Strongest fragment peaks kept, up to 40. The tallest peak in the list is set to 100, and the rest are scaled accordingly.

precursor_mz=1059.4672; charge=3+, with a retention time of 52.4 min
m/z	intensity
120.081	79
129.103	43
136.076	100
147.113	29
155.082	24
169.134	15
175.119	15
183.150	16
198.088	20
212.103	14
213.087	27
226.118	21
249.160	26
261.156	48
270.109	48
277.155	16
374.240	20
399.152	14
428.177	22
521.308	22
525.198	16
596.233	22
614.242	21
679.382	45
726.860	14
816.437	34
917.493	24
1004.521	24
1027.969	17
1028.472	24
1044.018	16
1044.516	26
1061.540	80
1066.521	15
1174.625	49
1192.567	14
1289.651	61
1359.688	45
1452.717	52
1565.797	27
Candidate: ASGPDGEC[Carbamidomethyl]DSNGPGFYLYDLGSTHGTFLNK
ID confidence: firm, 99%
Other possibilities: -
Precursor error: -1.0 ppm | Backbone bonds with an ion: 16 of 29 | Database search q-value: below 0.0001 | Protein's organism: Homo sapiens | Measured neutral mass: 3175.380 Da
Marked peaks:
120.08 imm. F
129.10 y1-H2O
136.08 imm. Y
147.11 y1
155.08 int(GP)
198.09 b3-H2O
212.10 int(GPG)
213.09 int(PD)
249.16 int(YL-CO)
261.16 y2
270.11 int(GPD)
277.16 int(YL)
374.24 y3
399.15 int(PDGE)
428.18 b5
521.31 y4
596.23 b7-H2O
614.24 b7
679.38 y6
726.86 y13++
816.44 y7
917.49 y8
1004.52 y9
1044.02 y19++
1044.52 y10-NH3
1061.54 y10
1174.63 y11
1289.65 y12
1452.72 y13
1565.80 y14

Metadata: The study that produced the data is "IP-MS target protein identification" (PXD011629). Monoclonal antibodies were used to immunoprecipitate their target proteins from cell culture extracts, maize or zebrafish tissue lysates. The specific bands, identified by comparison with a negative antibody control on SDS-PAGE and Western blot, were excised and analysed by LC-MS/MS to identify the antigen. Sample details: material: SDS-PAGE gel band of immunoprecipitate; treatment: immunoprecipitation with monoclonal antibody; extract: antibody pull-down, in-gel digest. Digestion of the proteins employed trypsin. The fragmentation method was HCD.